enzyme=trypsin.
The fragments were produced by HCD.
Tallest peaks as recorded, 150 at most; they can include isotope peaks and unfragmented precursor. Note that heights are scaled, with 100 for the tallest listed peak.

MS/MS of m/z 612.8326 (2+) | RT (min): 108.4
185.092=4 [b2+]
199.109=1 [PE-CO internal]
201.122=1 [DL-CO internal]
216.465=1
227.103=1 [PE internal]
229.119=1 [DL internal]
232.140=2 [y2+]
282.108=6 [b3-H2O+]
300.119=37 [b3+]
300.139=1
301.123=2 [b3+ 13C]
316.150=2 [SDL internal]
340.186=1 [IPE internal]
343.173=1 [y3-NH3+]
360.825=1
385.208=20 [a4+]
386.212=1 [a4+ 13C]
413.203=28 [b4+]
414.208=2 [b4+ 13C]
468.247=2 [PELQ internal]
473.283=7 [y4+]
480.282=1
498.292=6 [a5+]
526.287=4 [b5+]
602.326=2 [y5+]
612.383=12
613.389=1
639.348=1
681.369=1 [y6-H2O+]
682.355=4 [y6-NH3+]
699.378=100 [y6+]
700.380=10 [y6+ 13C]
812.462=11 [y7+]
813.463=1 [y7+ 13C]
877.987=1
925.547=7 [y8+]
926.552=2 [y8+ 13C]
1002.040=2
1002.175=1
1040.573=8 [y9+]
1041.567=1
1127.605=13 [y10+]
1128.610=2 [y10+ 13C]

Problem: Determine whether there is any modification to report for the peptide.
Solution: None.

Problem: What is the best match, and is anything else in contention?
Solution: PSDLIPELQGR
ID confidence: very high, 99%